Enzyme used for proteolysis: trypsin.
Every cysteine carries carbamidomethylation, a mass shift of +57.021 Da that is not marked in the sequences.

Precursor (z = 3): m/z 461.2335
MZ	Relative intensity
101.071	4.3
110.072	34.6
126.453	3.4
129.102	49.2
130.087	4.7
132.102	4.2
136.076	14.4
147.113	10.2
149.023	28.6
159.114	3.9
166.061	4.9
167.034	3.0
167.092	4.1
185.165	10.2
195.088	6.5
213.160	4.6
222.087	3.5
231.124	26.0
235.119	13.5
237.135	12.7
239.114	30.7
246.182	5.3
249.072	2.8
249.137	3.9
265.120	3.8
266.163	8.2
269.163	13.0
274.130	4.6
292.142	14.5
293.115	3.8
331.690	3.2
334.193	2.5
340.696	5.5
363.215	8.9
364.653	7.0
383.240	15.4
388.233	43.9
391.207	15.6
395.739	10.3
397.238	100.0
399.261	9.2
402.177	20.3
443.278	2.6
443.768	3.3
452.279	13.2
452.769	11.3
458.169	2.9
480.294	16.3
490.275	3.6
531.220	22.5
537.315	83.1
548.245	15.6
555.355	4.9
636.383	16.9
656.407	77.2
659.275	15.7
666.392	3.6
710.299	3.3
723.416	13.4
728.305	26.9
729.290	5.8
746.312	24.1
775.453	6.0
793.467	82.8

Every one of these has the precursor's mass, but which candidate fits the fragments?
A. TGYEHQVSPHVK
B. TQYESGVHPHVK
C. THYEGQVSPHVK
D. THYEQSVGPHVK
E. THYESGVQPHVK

D = THYEQSVGPHVK. Matched b and y ions per candidate: 5 for A, 4 for B, 8 for C, 13 for D and 7 for E.

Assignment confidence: secure, 99%
Peaks accounted for: 147.113 = y1 +K, 246.182 = y2 +V, 383.240 = y3 +H, 480.294 = y4 +P, 537.315 = y5 +G, 269.163 = y5++, 636.383 = y6 +V, 723.416 = y7 +S, 239.114 = b2 +TH, 402.177 = b3 +Y, 531.220 = b4 +E, 659.275 = b5 +Q, 746.312 = b6 +S, 129.102 = y1-H2O, 130.087 = y1-NH3, 728.305 = b6-H2O, 729.290 = b6-NH3, 364.653 = b6-H2O++, 292.142 = internal GPH, 391.207 = internal VGPH, 101.071 = Q immonium, 110.072 = H immonium, 136.076 = Y immonium